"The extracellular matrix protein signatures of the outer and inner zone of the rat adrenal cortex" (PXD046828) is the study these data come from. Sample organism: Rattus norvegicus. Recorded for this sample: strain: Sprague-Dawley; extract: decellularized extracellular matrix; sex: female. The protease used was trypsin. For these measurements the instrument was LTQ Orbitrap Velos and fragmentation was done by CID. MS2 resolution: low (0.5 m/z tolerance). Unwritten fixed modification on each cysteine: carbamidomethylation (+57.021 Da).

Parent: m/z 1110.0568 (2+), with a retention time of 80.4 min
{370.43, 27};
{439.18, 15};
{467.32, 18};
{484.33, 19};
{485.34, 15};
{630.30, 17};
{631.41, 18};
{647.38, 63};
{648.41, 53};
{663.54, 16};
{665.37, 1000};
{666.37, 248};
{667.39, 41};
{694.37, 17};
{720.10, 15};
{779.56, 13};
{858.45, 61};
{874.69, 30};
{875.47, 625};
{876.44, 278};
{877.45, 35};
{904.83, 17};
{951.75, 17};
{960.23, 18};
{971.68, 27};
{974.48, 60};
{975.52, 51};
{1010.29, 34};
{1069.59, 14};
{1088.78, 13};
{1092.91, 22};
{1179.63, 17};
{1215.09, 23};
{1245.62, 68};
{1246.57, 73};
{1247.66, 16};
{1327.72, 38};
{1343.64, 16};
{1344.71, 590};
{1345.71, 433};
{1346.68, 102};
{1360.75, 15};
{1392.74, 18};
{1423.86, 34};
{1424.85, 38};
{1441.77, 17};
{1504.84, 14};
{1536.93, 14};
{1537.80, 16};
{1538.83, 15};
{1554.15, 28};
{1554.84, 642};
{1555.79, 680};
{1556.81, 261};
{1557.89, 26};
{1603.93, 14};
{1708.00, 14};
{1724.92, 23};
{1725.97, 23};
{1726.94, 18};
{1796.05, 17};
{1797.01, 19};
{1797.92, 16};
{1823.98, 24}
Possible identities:
1) LFYAPAGGPEELVPIPGNTNY: 90%
Modified residues: none
Chemical formula: C104H151N23O31
Monoisotopic mass: 2218.0946 Da
Error: +2.0 ppm
Explained intensity: 85%
From protein: Collagen type XII alpha 1 chain (Col12a1, A0A0G2KAJ7)
Location: 1878-1898
Species: Rattus norvegicus
Measured neutral mass: 2218.099 Da
Residues the ladder does not order: L1-A4, P5-A6, G7-P9, E10-L12, P16-Y21
Explained peaks: [(665.37, "y6"), (1555.79, "b15 13C"), (1554.84, "b15"), (875.47, "y8"), (1344.71, "b13"), (1345.71, "y12"), (876.44, "y8 13C"), (1556.81, "y15"), (666.37, "y6 13C"), (1346.68, "y12 13C"), (1245.62, "b12"), (647.38, "y6-H2O"), (858.45, "y8-NH3"), (974.48, "y9"), (1327.72, "y12-H2O"), (1423.86, "b14-H2O"), (874.69, "b9"), (1557.89, "y15 13C"), (1725.97, "y17 13C"), (1724.92, "y17"), (1441.77, "b14")]